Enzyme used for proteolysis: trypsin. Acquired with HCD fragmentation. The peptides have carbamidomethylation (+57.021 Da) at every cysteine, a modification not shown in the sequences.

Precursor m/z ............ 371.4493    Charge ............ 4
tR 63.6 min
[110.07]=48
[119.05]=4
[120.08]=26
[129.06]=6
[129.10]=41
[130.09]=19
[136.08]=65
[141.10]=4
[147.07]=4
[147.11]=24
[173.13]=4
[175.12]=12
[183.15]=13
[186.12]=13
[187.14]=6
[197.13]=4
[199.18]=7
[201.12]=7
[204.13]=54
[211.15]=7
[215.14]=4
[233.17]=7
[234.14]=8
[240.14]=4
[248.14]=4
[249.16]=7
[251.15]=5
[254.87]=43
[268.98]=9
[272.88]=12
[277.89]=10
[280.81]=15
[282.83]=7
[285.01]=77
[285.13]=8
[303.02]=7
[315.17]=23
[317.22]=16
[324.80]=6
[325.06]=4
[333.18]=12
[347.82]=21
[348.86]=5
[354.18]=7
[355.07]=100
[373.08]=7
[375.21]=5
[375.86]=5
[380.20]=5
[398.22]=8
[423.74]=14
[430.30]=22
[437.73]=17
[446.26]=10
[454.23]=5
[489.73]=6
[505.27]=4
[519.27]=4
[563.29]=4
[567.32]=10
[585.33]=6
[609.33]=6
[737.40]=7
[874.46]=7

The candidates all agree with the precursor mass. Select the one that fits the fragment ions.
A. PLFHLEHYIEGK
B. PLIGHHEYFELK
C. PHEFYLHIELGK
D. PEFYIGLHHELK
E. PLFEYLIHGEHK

Candidate A.

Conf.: very strong
Fragment matches: imm H = 110.07; imm F = 120.08; y1-H2O+ = 129.10; y1-NH3+ = 130.09; imm Y = 136.08; y1+ = 147.11; a2+ = 183.15; y2-H2O+ = 186.12; y2+ = 204.13; b2+ = 211.15; b4++ = 248.14; y3-H2O+ = 315.17; y3+ = 333.18; y9+++ = 375.86; HLE internal = 380.20; b7++ = 437.73; y4+ = 446.26; b8++ = 519.27; y9++ = 563.29; y5+ = 609.33; b6+ = 737.40; b7+ = 874.46